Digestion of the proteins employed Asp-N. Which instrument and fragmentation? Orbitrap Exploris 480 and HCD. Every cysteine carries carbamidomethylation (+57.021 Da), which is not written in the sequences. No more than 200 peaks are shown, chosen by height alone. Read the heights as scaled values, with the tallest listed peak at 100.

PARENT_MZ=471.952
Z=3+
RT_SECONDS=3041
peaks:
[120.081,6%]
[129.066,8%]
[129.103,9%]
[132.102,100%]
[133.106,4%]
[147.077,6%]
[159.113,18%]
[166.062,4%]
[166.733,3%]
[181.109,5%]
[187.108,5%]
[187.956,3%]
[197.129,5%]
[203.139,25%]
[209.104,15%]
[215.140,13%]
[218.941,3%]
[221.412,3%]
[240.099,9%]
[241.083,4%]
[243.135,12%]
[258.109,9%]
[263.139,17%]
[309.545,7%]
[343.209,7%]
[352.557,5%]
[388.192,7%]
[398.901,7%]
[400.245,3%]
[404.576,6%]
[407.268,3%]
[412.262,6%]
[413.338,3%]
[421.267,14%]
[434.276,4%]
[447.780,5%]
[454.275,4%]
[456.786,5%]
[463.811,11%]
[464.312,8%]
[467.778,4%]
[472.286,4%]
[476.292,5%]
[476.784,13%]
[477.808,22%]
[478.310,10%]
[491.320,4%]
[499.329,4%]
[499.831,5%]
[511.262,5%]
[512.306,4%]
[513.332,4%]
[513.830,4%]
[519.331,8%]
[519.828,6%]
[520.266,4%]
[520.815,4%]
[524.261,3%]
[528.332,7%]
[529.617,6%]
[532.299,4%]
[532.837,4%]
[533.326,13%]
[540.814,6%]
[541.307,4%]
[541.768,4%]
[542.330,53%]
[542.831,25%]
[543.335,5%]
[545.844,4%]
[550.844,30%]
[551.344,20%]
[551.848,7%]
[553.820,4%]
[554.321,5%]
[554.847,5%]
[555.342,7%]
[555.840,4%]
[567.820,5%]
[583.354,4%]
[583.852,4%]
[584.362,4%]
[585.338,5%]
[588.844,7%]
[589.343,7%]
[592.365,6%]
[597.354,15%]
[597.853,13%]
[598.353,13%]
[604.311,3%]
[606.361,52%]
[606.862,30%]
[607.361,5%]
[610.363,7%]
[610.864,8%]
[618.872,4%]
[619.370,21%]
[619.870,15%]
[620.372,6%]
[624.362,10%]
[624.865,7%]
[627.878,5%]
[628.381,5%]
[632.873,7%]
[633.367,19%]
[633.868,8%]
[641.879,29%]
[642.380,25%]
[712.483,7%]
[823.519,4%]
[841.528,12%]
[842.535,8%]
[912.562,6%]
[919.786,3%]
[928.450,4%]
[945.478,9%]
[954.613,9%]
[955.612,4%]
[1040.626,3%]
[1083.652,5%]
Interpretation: SVRKKLEIEQAL (0.99)
Formula: C62H112N18O19; Monoisotopic mass: 1412.8351 Da; Bond coverage: 8 of 11; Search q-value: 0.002; Measured neutral mass: 1412.834 Da; Peptide ends: one end was not made by the enzyme; Order not fixed by the main ion series: S1-V2, K4-L6
Fragment matches:
m/z 132.10: y1
m/z 203.14: y2
m/z 187.11: b2
m/z 343.21: b3
m/z 712.48: b6
m/z 841.53: b7
m/z 421.27: b7^2+
m/z 954.61: b8
m/z 477.81: b8^2+
m/z 1083.65: b9
m/z 542.33: b9^2+
m/z 606.36: b10^2+
m/z 641.88: b11^2+
m/z 454.28: b4-NH3
m/z 823.52: b7-H2O
m/z 412.26: b7-H2O^2+
m/z 533.33: b9-H2O^2+
m/z 597.35: b10-H2O^2+
m/z 632.87: b11-H2O^2+
m/z 633.37: b11-NH3^2+
m/z 159.11: a2
m/z 215.14: int(LE-CO)
m/z 240.10: int(EQ-H2O)
m/z 243.14: int(LE)
m/z 258.11: int(EQ)
m/z 133.11: y1 M+1
m/z 478.31: b8^2+ M+1
m/z 542.83: b9^2+ M+1
m/z 543.34: b9^2+ M+2
m/z 597.85: b10-H2O^2+ M+1
m/z 598.35: b10-H2O^2+ M+2
m/z 606.86: b10^2+ M+1
m/z 607.36: b10^2+ M+2
m/z 633.87: b11-NH3^2+ M+1
m/z 642.38: b11^2+ M+1
m/z 842.54: b7 M+1
m/z 955.61: b8 M+1